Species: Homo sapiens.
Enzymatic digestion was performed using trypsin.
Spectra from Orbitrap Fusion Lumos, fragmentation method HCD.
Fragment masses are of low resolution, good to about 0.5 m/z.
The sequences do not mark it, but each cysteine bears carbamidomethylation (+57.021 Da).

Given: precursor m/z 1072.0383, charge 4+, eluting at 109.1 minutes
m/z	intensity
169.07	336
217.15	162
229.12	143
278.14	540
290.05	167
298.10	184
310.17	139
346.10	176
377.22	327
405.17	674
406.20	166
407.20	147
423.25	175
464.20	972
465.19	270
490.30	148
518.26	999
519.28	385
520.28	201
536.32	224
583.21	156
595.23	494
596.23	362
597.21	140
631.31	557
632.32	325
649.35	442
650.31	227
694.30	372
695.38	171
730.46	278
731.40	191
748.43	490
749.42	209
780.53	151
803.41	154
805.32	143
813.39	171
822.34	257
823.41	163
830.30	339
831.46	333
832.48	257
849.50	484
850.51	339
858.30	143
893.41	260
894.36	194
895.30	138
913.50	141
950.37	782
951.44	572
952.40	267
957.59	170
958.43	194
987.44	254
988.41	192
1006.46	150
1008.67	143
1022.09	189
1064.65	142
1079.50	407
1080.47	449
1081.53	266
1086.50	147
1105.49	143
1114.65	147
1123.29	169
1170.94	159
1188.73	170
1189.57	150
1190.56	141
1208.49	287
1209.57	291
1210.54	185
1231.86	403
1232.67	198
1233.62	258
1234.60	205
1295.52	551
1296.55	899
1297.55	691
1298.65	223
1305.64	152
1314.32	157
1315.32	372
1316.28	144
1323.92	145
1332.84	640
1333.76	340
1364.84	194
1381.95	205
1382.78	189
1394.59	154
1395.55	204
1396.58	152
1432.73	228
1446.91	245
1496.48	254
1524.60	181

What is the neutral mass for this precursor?
4284.124 Da. Working: subtract the proton mass 1.00728 from the m/z, then multiply by 4.

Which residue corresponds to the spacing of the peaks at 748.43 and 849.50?
The match is threonine (T): gap 101.07, residue mass 101.05.

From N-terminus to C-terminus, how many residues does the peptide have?
It contains 38 residues.

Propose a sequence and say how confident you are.
EPPVLIVTPLEDQQVFVGDRVEMAVEVSEEGAQVMWMK
Probability: 99%

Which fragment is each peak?
278.14 [y2] | 298.10 [y4^2] | 405.17 [b4-H2O] | 406.20 [b4-H2O iso1] | 423.25 [b4] | 464.20 [y3] | 465.19 [y3 iso1] | 518.26 [b5-H2O] | 519.28 [b5-H2O iso1] | 536.32 [b5] | 595.23 [y4] | 631.31 [b6-H2O] | 649.35 [b6] | 650.31 [b6 iso1] | 694.30 [y5] | 695.38 [y5 iso1] | 730.46 [b7-H2O] | 748.43 [b7] | 749.42 [b7 iso1] | 805.32 [y6-NH3] | 822.34 [y6] | 823.41 [y6 iso1] | 849.50 [b8] | 850.51 [b8 iso1] | 893.41 [y7] | 950.37 [y8] | 951.44 [y8 iso1] | 1079.50 [y9] | 1105.49 [y19^2] | 1188.73 [b11] | 1189.57 [b11 iso1] | 1208.49 [y10] | 1295.52 [y11] | 1296.55 [b23^2] | 1314.32 [y23^2] | 1381.95 [b25^2] | 1394.59 [y12]

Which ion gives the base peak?
That peak, m/z 518.26, is b5-H2O: the first 5 residues (EPPVL), charge 1+ after loss of water.

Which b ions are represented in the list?
b4, b5, b6, b7, b8, b11, b23 and b25.